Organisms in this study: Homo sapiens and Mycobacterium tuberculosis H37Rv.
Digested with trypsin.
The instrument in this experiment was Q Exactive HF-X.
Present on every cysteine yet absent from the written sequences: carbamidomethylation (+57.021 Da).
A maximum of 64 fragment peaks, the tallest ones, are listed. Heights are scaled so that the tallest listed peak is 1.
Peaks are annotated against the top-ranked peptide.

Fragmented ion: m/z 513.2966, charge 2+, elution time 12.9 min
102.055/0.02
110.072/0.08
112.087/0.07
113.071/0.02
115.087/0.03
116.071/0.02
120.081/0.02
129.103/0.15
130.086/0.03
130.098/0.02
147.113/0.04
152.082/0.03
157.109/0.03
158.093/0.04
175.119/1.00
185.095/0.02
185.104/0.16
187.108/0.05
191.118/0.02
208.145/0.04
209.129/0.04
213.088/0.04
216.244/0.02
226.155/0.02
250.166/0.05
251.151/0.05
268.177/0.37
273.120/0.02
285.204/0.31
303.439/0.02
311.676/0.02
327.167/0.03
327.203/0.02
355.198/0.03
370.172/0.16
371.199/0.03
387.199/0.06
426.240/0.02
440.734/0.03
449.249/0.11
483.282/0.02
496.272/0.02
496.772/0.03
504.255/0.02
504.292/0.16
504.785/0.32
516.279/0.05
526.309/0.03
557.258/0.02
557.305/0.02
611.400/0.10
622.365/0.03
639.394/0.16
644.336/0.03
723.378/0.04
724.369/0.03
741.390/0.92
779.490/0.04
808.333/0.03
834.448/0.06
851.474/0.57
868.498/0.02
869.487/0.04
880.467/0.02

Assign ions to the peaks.
112.087 immonium R-NH3; 157.109 y1-H2O; 158.093 y1-NH3; 175.119 y1; 213.088 internal-PD; 268.177 b2-NH3; 273.120 y2-NH3; 285.204 b2; 355.198 internal-PSGI; 370.172 y3-NH3; 371.199 y7++; 387.199 y3; 426.240 b8++; 440.734 y8-NH3++; 449.249 y8++; 504.292 precursor-H2O++; 504.785 precursor-NH3++; 526.309 b5; 557.305 y5; 611.400 a6; 622.365 b6-NH3; 639.394 b6; 644.336 y6; 723.378 y7-H2O; 724.369 y7-NH3; 741.390 y7; 834.448 b8-NH3; 851.474 b8; 880.467 y8-NH3

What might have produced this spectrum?
KRPSGIPDR
Estimated probability: 0.99
Competing matches: -

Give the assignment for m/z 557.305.
Assignment for m/z 557.305: y5, i.e. the last 5 residues (GIPDR), charge 1+.

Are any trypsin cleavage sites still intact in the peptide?
The peptide has 1, after K1.

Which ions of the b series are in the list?
b2, b5, b6 and b8.